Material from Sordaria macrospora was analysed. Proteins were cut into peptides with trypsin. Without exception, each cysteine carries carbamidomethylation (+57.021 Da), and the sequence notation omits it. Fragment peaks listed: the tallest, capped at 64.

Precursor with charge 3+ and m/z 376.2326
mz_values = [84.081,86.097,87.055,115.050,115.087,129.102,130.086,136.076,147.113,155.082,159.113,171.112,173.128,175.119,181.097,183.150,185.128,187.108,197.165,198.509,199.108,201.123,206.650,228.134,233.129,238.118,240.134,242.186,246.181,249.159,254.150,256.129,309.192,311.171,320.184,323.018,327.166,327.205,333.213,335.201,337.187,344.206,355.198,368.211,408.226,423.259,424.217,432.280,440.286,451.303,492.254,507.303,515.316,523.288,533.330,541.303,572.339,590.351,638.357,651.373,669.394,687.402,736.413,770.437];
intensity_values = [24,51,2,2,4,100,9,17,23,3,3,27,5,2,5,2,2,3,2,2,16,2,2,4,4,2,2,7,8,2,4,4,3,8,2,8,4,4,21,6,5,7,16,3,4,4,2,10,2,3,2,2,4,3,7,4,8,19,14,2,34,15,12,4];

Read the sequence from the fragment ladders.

The precursor is at m/z 376.2326, its charge is 3+, and its neutral mass is 1125.676 Da.

y-ion series, C-terminus onward, starting at 19.018 (water plus a proton):
y1 147.113: +128.095 = K
y2 246.181: +99.068 = V
y3 333.213: +87.032 = S
y4 432.280: +99.067 = V
y5 533.330: +101.050 = T
y6 590.351: +57.021 = G
y7 687.402: +97.051 = P
End of the y ladder to MH+: 439.28 = an open gap

b ladder (N-terminus first), start = proton (1.007):
b2 242.186: +241.179 = a gap that could be K + L/I
b4 440.286: +198.100 = a gap that could be P + T

Combined: <gap 241.179><gap 198.100>PGTVSVK. These steps give only the mass of each gap.

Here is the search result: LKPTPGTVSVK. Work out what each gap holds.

The gap of 241.179 is LK, calculated 241.179.
The gap of 198.100 is PT, calculated 198.100.
Whole peptide: calculated 1125.676 Da, measured 1125.676.

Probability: 99%
Peak identities:
immonium K-NH3	84.081
immonium L/I	86.097
y1-H2O	129.102
y1-NH3	130.086
y1	147.113
int(PG)	155.082
int(VS-CO)	159.113
int(PT-CO)	171.112
int(TV-CO)	173.128
int(PT-H2O)	181.097
int(VS)	187.108
int(PT)	199.108
int(TV)	201.123
int(TPG-H2O)	238.118
b2	242.186
y2	246.181
int(TPG)	256.129
int(KPT-H2O)	309.192
int(KPT)	327.205
y3	333.213
y7-H2O^2	335.201
y7^2	344.206
int(PGTV)	355.198
b4-NH3	423.259
y4	432.280
b4	440.286
y10^2	507.303
y5-H2O	515.316
y5	533.330
y6-H2O	572.339
y6	590.351
y7-H2O	669.394
y7	687.402
y8-H2O	770.437